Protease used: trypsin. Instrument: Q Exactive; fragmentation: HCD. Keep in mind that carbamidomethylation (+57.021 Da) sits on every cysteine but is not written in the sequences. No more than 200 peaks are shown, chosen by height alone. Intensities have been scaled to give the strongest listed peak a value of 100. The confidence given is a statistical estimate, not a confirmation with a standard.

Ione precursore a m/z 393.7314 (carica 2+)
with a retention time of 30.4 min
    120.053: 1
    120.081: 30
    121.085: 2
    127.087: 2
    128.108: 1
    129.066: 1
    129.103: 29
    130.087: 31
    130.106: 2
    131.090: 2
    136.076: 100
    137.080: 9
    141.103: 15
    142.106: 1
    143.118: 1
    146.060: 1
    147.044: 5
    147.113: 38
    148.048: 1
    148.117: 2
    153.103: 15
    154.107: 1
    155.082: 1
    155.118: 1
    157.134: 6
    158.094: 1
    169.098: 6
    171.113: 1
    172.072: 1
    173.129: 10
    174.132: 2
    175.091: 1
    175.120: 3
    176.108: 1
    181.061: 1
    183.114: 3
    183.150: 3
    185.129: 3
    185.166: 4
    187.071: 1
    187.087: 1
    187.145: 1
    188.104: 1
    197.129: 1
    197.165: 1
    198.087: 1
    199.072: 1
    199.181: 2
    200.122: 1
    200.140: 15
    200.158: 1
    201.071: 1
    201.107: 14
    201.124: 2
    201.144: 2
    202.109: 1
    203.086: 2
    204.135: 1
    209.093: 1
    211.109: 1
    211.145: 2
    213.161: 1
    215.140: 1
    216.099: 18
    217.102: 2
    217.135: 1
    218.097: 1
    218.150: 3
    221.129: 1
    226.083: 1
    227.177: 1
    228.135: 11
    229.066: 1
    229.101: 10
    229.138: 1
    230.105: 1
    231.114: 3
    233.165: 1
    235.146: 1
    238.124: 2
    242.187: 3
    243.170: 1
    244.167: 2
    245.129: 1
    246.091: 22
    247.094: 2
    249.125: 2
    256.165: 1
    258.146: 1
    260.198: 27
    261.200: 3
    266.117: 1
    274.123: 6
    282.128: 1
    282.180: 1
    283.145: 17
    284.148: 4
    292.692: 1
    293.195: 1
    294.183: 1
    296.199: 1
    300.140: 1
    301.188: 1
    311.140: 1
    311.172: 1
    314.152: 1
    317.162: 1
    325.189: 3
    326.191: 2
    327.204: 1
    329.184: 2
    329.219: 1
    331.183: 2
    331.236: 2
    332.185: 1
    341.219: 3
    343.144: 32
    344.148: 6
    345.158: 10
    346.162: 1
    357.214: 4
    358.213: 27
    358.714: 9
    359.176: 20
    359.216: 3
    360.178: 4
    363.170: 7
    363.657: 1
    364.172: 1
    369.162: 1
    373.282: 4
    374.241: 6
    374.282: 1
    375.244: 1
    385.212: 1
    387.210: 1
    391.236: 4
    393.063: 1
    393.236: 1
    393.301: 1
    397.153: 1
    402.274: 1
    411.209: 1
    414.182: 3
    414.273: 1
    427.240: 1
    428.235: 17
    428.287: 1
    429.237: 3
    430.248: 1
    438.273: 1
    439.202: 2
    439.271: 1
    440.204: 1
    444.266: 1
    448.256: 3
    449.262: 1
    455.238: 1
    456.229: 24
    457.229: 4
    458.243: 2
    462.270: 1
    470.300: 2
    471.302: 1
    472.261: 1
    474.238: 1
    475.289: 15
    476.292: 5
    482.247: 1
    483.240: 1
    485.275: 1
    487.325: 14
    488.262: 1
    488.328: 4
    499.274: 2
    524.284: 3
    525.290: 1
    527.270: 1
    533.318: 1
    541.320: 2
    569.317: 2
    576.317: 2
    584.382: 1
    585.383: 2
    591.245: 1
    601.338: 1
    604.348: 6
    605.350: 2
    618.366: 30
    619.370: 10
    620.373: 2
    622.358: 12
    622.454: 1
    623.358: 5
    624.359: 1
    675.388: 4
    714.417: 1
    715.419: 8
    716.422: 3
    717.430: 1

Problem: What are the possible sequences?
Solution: {"APMNIIK": "99%"}

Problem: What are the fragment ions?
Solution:
* 129.103 = y1-H2O+
* 130.087 = y1-NH3+
* 130.106 = y1-H2O+ M+1
* 131.090 = y1-NH3+ M+1
* 141.103 = a2+
* 142.106 = a2+ M+1
* 147.113 = y1+
* 148.117 = y1+ M+1
* 169.098 = b2+
* 242.187 = y2-H2O+
* 243.170 = y2-NH3+
* 244.167 = y4++
* 260.198 = y2+
* 261.200 = y2+ M+1
* 282.128 = b3-H2O+
* 300.140 = b3+
* 341.219 = int NII
* 343.144 = int PMN
* 344.148 = int PMN M+1
* 358.213 = y6++
* 358.714 = y6++ M+1
* 359.176 = int MNI
* 359.216 = y6++ M+2
* 360.178 = int MNI M+1
* 373.282 = y3+
* 374.282 = y3+ M+1
* 397.153 = b4-NH3+
* 414.182 = b4+
* 456.229 = int PMNI
* 457.229 = int PMNI M+1
* 470.300 = y4-NH3+
* 471.302 = y4-NH3+ M+1
* 472.261 = int MNII
* 487.325 = y4+
* 488.328 = y4+ M+1
* 499.274 = a5+
* 527.270 = b5+
* 569.317 = int PMNII
* 601.338 = y5-NH3+
* 618.366 = y5+
* 619.370 = y5+ M+1
* 620.373 = y5+ M+2
* 715.419 = y6+
* 716.422 = y6+ M+1
* 717.430 = y6+ M+2

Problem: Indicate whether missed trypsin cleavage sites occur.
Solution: No, none.

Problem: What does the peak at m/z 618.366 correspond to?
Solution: The annotation at m/z 618.366 is y5+, which stands for the last 5 residues (MNIIK), charge 1+.